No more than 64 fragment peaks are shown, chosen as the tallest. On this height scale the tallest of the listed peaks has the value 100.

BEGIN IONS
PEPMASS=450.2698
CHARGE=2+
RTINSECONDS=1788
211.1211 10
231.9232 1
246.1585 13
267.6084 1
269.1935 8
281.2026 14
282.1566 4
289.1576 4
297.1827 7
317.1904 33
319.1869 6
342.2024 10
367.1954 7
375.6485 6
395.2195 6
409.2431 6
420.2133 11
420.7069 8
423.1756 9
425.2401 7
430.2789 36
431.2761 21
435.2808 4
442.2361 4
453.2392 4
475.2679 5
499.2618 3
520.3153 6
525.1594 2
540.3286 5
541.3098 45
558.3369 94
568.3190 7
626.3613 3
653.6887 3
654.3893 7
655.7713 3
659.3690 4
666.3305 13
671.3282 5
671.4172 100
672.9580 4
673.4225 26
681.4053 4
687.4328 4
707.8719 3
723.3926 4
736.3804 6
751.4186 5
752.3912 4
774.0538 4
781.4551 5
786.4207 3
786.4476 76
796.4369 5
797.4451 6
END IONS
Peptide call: LDLQLAAR 0.99
Molecular formula: C39H70N12O12; Monoisotopic mass: 898.5236 Da; Matched intensity: 59%; Source protein: TonB-dependent receptor (CCNA_00615, A0A0H3C5V2); Precursor neutral mass: 898.525 Da; Order not fixed by the main ion series: A7-R8
Peak annotations:
m/z 246.16: y2
m/z 317.19: y3
m/z 430.28: y4
m/z 558.34: y5
m/z 671.42: y6
m/z 786.45: y7
m/z 342.20: b3
m/z 654.39: b6
m/z 541.31: y5-NH3
m/z 453.24: b4-NH3

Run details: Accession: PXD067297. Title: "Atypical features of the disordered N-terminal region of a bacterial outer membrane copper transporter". Organism: Caulobacter vibrioides NA1000. The sample: strain: NA1000; medium: PYE. The protein sample was treated with trypsin for digestion. Instrument for these spectra: timsTOF Pro.